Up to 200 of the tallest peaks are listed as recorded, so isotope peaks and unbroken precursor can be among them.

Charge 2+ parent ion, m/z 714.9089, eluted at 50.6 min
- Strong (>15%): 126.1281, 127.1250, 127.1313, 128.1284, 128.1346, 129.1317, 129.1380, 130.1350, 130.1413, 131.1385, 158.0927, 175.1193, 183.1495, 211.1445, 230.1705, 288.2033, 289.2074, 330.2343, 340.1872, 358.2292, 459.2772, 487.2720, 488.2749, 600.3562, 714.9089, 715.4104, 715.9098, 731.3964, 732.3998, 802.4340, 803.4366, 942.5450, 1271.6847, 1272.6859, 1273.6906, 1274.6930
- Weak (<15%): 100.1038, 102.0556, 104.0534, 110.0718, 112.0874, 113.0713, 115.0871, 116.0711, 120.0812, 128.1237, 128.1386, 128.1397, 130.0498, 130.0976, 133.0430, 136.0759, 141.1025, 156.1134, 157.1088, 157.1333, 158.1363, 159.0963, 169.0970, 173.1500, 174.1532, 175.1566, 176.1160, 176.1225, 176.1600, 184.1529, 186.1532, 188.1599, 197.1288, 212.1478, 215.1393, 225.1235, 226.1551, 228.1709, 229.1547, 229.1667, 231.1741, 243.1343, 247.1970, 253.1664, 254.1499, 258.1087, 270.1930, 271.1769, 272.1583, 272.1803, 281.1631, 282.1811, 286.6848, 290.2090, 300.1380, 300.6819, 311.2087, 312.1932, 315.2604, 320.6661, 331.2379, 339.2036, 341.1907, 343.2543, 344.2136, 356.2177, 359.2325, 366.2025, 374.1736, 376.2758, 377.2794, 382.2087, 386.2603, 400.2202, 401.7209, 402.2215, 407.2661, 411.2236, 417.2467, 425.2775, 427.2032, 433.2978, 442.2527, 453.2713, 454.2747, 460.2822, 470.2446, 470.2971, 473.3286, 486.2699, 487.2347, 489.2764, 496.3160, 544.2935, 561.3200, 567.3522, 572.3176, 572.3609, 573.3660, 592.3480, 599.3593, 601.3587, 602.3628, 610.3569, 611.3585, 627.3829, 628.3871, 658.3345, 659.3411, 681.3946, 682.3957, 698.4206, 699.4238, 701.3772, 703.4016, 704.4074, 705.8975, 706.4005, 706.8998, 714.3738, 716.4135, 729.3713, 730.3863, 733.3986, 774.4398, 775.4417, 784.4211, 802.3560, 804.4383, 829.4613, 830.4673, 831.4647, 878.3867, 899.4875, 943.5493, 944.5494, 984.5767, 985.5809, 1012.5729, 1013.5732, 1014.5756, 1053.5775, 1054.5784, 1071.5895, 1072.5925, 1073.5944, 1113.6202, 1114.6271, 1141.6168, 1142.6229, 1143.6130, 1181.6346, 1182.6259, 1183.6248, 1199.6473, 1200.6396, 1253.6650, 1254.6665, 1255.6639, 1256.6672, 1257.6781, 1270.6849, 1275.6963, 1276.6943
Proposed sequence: [TMT6plex]-QEIMAPLELR (99%)
Elemental formula: C60[13C]4H110N15[15N]O18S | Mass error: +1.6 ppm | Intensity explained: 83% | Cleavages seen: 9 of 9 | Residues the ladder does not order: none
Marked peaks: 175.1193 (y1), 288.2033 (y2), 417.2467 (y3), 627.3829 (y5), 698.4206 (y6), 829.4613 (y7), 942.5450 (y8), 1071.5895 (y9), 358.2292 (b1), 487.2720 (b2), 600.3562 (b3), 731.3964 (b4), 802.4340 (b5), 899.4875 (b6), 1012.5729 (b7), 1141.6168 (b8), 157.1088 (y1-H2O), 158.0927 (y1-NH3), 270.1930 (y2-H2O), 271.1769 (y2-NH3), 400.2202 (y3-NH3), 610.3569 (y5-NH3), 681.3946 (y6-NH3), 1053.5775 (y9-H2O), 470.2446 (b2-NH3), 784.4211 (b5-H2O), 330.2343 (a1), 459.2772 (a2), 572.3609 (a3), 703.4016 (a4), 774.4398 (a5), 984.5767 (a7), 1113.6202 (a8), 705.8975 (precursor-H2O^2), 706.4005 (precursor-NH3^2), 714.9089 (precursor^2), 141.1025 (internal-AP-CO), 169.0970 (internal-AP), 183.1495 (internal-PL-CO), 211.1445 (internal-PL), 215.1393 (internal-EI-CO), 225.1235 (internal-EI-H2O), 243.1343 (internal-EI), 282.1811 (internal-APL), 300.1380 (internal-MAP), 340.1872 (internal-PLE), 356.2177 (internal-LEL), 374.1736 (internal-EIM), 411.2236 (internal-APLE), 453.2713 (internal-PLEL), 102.0556 (imm. E), 104.0534 (imm. M), 112.0874 (imm. R-NH3), 230.1705 (cleaved tag), 126.1281 (tag reporter), 127.1250 (tag reporter), 127.1313 (tag reporter), 128.1237 (tag reporter), 128.1284 (tag reporter), 128.1346 (tag reporter), 128.1386 (tag reporter), 128.1397 (tag reporter), 129.1317 (tag reporter), 129.1380 (tag reporter), 130.1350 (tag reporter), 130.1413 (tag reporter), 131.1385 (tag reporter), 159.0963 (y1-NH3 iso1), 176.1225 (y1 iso1), 184.1529 (internal-PL-CO iso1), 212.1478 (internal-PL iso1), 231.1741 (cleaved tag iso1), 272.1803 (y2-NH3 iso1), 289.2074 (y2 iso1), 290.2090 (y2 iso2), 331.2379 (a1 iso1), 341.1907 (internal-PLE iso1), 359.2325 (b1 iso1), 454.2747 (internal-PLEL iso1), 460.2822 (a2 iso1), 488.2749 (b2 iso1), 489.2764 (b2 iso2), 573.3660 (a3 iso1), 601.3587 (b3 iso1), 602.3628 (b3 iso2), 611.3585 (y5-NH3 iso1), 628.3871 (y5 iso1), 682.3957 (y6-NH3 iso1), 699.4238 (y6 iso1), 704.4074 (a4 iso1), 706.8998 (precursor-NH3^2 iso1), 715.4104 (precursor^2 iso1), 715.9098 (precursor^2 iso2), 716.4135 (precursor^2 iso3), 732.3998 (b4 iso1), 733.3986 (b4 iso2), 775.4417 (a5 iso1), 803.4366 (b5 iso1), 804.4383 (b5 iso2), 830.4673 (y7 iso1), 831.4647 (y7 iso2), 943.5493 (y8 iso1), 944.5494 (y8 iso2), 985.5809 (a7 iso1), 1013.5732 (b7 iso1), 1014.5756 (b7 iso2), 1054.5784 (y9-H2O iso1), 1072.5925 (y9 iso1), 1073.5944 (y9 iso2), 1114.6271 (a8 iso1), 1142.6229 (b8 iso1)

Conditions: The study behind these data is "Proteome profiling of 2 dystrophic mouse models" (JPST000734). Biological source: Mus musculus. Digestion of the proteins employed trypsin. Setup: Q Exactive, HCD.